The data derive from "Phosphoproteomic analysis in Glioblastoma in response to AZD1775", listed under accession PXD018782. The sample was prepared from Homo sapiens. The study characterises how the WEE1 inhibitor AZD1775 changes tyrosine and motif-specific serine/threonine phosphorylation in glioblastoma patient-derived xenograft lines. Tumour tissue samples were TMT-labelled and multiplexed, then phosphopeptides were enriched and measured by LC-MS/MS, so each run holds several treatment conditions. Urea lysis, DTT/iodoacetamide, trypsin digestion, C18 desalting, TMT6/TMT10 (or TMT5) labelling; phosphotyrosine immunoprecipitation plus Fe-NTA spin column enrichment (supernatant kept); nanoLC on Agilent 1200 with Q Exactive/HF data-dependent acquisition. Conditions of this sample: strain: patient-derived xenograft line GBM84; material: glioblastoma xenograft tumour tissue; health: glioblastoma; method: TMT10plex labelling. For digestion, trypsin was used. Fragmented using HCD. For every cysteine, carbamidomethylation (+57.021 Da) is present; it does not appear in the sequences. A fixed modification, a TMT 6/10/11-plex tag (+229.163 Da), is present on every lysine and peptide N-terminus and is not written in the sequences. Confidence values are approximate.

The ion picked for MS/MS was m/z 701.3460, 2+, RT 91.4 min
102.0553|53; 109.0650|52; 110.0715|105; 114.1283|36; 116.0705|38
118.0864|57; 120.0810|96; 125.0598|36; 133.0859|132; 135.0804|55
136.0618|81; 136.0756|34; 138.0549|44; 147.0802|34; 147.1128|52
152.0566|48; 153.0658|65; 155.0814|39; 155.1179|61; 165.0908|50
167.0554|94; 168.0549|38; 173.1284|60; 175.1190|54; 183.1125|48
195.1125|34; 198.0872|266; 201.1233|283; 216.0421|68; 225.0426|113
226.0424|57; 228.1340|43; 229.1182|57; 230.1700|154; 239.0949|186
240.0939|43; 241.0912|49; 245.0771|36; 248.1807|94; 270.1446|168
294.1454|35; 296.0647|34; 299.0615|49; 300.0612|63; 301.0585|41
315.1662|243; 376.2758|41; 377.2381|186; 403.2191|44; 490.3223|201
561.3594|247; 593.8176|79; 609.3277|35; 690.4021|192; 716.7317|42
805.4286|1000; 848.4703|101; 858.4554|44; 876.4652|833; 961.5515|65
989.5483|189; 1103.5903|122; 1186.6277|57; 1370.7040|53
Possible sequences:
1. FLAEDALNT(ph)V: near certain
Intensity explained: 60%; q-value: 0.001; From protein: Epithelial discoidin domain-containing receptor 1 (DDR1, Q08345); Protein positions: 904-913; Taxon: Homo sapiens; Residues the ladder does not order: none
Peak annotations: {"immonium E": 102.0553, "y1": 118.0864, "immonium F": 120.0810, "y2-H3PO4": 201.1233, "internal LN": 228.1340, "whole tag": 230.1700, "internal ED": 245.0771, "internal NT(ph)": 296.0647, "y3-H3PO4": 315.1662, "b1": 377.2381, "b2": 490.3223, "b3": 561.3594, "b4": 690.4021, "b5": 805.4286, "a6": 848.4703, "b6-H2O": 858.4554, "b6": 876.4652, "a7": 961.5515, "b7": 989.5483, "b8": 1103.5903, "b9-H3PO4": 1186.6277}